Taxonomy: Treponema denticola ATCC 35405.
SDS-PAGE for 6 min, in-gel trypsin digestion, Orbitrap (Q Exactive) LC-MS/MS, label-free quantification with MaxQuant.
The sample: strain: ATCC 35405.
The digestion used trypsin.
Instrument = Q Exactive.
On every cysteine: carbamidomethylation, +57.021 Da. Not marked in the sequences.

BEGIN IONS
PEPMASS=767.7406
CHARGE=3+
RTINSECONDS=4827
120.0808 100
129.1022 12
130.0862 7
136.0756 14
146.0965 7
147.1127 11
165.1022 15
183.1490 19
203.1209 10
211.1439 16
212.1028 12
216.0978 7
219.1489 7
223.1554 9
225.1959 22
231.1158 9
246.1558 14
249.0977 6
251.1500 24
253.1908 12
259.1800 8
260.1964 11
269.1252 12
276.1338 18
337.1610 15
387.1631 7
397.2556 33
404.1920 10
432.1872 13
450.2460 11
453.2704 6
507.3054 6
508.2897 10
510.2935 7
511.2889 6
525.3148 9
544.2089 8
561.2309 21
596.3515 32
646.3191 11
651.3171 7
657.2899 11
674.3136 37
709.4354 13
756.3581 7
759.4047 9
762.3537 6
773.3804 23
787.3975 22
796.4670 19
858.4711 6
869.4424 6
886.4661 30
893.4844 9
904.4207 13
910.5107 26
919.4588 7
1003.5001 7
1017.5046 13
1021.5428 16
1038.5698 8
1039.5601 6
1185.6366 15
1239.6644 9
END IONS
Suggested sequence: LPNGYELVMVFQNSIAQHLK (high)
Modifications: none
Molecular formula: C105H165N27O29S
Precursor error: +0.5 ppm
Explained intensity: 75%
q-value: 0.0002
Protein match: Uncharacterized protein (TDE_2288, Q73KD0)
Position in protein: 99-118
Observed mass: 2300.200 Da
Residues whose order the peaks leave open: L1-P2, N3-E6
Interpreted peaks: 147.1127 y1; 260.1964 y2; 397.2556 y3; 525.3148 y4; 596.3515 y5; 709.4354 y6; 796.4670 y7; 910.5107 y8; 1038.5698 y9; 1185.6366 y10; 211.1439 b2; 674.3136 b6; 787.3975 b7; 886.4661 b8; 1017.5046 b9; 129.1022 y1-H2O; 130.0862 y1-NH3; 507.3054 y4-H2O; 508.2897 y4-NH3; 893.4844 y8-NH3; 1021.5428 y9-NH3; 657.2899 b6-NH3; 869.4424 b8-NH3; 183.1490 a2; 646.3191 a6; 759.4047 a7; 858.4711 a8; 203.1209 internal VM-CO; 212.1028 internal PN; 223.1554 internal HL-CO; 231.1158 internal VM; 251.1500 internal HL; 269.1252 internal PNG; 276.1338 internal FQ; 337.1610 internal AQH; 432.1872 internal PNGY; 450.2460 internal IAQH; 561.2309 internal PNGYE; 120.0808 imm F; 136.0756 imm Y